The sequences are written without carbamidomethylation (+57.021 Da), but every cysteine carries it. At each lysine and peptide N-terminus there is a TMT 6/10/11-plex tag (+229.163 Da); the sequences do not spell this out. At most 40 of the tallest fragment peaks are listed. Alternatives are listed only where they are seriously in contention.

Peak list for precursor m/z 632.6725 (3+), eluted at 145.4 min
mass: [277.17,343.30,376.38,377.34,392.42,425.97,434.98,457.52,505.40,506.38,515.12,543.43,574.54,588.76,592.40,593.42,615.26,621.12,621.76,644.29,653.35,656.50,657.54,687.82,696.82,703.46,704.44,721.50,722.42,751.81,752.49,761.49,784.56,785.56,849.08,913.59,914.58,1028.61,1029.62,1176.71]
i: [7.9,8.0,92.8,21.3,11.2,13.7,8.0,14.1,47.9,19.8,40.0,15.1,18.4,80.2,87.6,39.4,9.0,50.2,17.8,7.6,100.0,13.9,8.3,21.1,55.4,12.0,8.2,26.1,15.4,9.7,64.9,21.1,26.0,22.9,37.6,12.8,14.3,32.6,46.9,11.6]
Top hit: IAELQEDFESEK
Est. probability: 0.99
Mods: only the fixed ones
Formula: C78[13C]8H136N16[15N]2O29
Mass error: +1.4 ppm
Backbone bonds with an ion: 10 of 11
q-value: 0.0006
Protein: Myosin-10 (MYH10, P35580)
Organism: Homo sapiens
Neutral mass: 1894.996 Da
Peptide ends: one end was not made by the enzyme
Order not fixed by the main ion series: A2-E3
What each peak is: {"343.30": "b1", "376.38": "y1", "377.34": "y1 13C", "434.98": "y5++", "457.52": "b6++", "505.40": "y2", "506.38": "y2 13C", "515.12": "b7++", "543.43": "b3", "588.76": "b8++", "592.40": "y3", "593.42": "y3 13C", "621.12": "y8++", "656.50": "b4", "696.82": "b10++", "703.46": "y4-H2O", "721.50": "y4", "722.42": "y4 13C", "784.56": "b5", "913.59": "b6", "1028.61": "b7"}

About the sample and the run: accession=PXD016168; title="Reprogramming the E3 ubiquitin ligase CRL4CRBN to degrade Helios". Species sampled: Homo sapiens. Sample details: run type: fraction series; strain: Jurkat; material: cells; health: T-cell acute lymphoblastic leukemia cell line; time: 4 hours; tmt channels: vehicle (DMSO) x3, ALV1 1 µM, ALV2 1 µM; fraction: 20. Proteolysis: trypsin. Peptides were fragmented with CID and the spectra were recorded on Orbitrap Fusion Lumos. Low-resolution MS/MS; allow 0.5 m/z on fragment masses.